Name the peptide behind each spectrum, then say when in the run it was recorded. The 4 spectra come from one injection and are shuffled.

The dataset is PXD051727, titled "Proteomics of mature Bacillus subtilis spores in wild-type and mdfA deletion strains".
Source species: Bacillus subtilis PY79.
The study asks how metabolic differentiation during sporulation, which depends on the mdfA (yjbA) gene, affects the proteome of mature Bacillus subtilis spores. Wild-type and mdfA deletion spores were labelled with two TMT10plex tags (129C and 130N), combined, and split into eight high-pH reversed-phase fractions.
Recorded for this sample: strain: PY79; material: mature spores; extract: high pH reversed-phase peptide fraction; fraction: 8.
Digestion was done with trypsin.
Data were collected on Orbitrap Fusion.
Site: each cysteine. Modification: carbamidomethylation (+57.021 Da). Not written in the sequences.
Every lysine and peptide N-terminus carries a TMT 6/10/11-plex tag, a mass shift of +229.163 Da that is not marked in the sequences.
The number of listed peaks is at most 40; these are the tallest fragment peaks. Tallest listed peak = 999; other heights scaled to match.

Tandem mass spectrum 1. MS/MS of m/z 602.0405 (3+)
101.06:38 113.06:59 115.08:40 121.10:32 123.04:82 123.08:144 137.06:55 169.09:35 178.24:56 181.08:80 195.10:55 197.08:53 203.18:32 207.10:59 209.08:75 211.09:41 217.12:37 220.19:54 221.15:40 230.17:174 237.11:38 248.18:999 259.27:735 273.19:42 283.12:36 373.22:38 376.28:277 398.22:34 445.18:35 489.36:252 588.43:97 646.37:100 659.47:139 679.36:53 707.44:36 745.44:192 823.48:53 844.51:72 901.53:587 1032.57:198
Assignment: SVETVVGMLAVLK
Chance of being right: 99%
Assigned peaks:
101.06 38 ?
113.06 59 ?
115.08 40 ?
121.10 32 ?
123.04 82 ?
123.08 144 ?
137.06 55 ?
169.09 35 ?
178.24 56 ?
181.08 80 ?
195.10 55 ?
197.08 53 ?
203.18 32 ?
207.10 59 ?
209.08 75 ?
211.09 41 ?
217.12 37 ?
220.19 54 ?
221.15 40 ?
230.17 174 cleaved tag
237.11 38 ?
248.18 999 ?
259.27 735 ?
273.19 42 ?
283.12 36 ?
373.22 38 ?
376.28 277 y1+
398.22 34 ?
445.18 35 ?
489.36 252 y2+
588.43 97 y3+
646.37 100 b4+
659.47 139 y4+
679.36 53 ?
707.44 36 ?
745.44 192 b5+
823.48 53 ?
844.51 72 b6+
901.53 587 b7+
1032.57 198 b8+
Retention time: 110.8 min

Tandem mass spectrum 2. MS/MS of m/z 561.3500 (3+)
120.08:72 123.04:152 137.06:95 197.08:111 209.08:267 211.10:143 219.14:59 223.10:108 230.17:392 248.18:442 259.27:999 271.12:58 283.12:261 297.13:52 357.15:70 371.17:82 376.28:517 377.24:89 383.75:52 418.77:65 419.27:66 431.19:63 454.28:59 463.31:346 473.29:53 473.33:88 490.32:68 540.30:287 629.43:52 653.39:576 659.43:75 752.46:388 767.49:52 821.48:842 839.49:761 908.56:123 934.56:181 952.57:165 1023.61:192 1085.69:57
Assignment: FYLVSLAVPSK
Chance of being right: 99%
Assigned peaks:
120.08 72 F immonium
123.04 152 ?
137.06 95 ?
197.08 111 ?
209.08 267 ?
211.10 143 ?
219.14 59 ?
223.10 108 ?
230.17 392 cleaved tag
248.18 442 ?
259.27 999 ?
271.12 58 ?
283.12 261 ?
297.13 52 ?
357.15 70 ?
371.17 82 ?
376.28 517 y1+
377.24 89 b1+
383.75 52 ?
418.77 65 ?
419.27 66 ?
431.19 63 ?
454.28 59 ?
463.31 346 y2+
473.29 53 ?
473.33 88 ?
490.32 68 ?
540.30 287 b2+
629.43 52 ?
653.39 576 b3+
659.43 75 y4+
752.46 388 b4+
767.49 52 ?
821.48 842 b5-H2O+
839.49 761 b5+
908.56 123 ?
934.56 181 b6-H2O+
952.57 165 b6+
1023.61 192 b7+
1085.69 57 ?
Retention time: 93.4 min

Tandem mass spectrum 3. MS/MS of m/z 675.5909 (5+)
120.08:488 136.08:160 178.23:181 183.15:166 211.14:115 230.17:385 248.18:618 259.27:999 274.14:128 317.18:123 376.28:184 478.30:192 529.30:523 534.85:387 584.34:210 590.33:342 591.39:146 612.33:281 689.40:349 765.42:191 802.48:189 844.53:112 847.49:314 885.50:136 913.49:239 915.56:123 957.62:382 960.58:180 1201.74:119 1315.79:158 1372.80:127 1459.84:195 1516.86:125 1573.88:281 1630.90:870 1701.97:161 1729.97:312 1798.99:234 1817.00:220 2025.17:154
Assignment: EQKLPFGGGSGGGVSITPIAFLIVGSTGIR
Chance of being right: 99%
Assigned peaks:
120.08 488 F immonium
136.08 160 ?
178.23 181 ?
183.15 166 internal-LP-CO
211.14 115 internal-LP
230.17 385 cleaved tag
248.18 618 ?
259.27 999 ?
274.14 128 ?
317.18 123 ?
376.28 184 ?
478.30 192 ?
529.30 523 ?
534.85 387 ?
584.34 210 ?
590.33 342 y6+
591.39 146 ?
612.33 281 ?
689.40 349 y7+
765.42 191 ?
802.48 189 y8+
844.53 112 b3+
847.49 314 ?
885.50 136 ?
913.49 239 ?
915.56 123 y9+
957.62 382 b4+
960.58 180 ?
1201.74 119 b6+
1315.79 158 b8+
1372.80 127 b9+
1459.84 195 b10+
1516.86 125 b11+
1573.88 281 b12+
1630.90 870 b13+
1701.97 161 a14+
1729.97 312 b14+
1798.99 234 b15-H2O+
1817.00 220 b15+
2025.17 154 ?
Retention time: 112.7 min

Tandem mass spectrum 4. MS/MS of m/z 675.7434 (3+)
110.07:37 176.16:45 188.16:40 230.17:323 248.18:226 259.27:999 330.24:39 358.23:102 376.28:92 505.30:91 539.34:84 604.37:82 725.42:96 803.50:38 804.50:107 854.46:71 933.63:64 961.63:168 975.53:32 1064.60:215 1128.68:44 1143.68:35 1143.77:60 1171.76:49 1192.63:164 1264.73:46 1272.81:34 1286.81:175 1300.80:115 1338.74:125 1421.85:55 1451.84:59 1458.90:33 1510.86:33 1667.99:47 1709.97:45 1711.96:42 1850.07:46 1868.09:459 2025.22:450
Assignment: QFVKPIEWYK
Chance of being right: 99%
Assigned peaks:
110.07 37 ?
176.16 45 ?
188.16 40 ?
230.17 323 cleaved tag
248.18 226 ?
259.27 999 ?
330.24 39 a1+
358.23 102 b1+
376.28 92 y1+
505.30 91 b2+
539.34 84 y2+
604.37 82 b3+
725.42 96 y3+
803.50 38 ?
804.50 107 ?
854.46 71 y4+
933.63 64 a4+
961.63 168 b4+
975.53 32 ?
1064.60 215 y6+
1128.68 44 ?
1143.68 35 ?
1143.77 60 a6+
1171.76 49 b6+
1192.63 164 ?
1264.73 46 ?
1272.81 34 a7+
1286.81 175 ?
1300.80 115 b7+
1338.74 125 ?
1421.85 55 y7+
1451.84 59 ?
1458.90 33 ?
1510.86 33 ?
1667.99 47 y9+
1709.97 45 ?
1711.96 42 ?
1850.07 46 ?
1868.09 459 ?
2025.22 450 parent+
Retention time: 71.1 min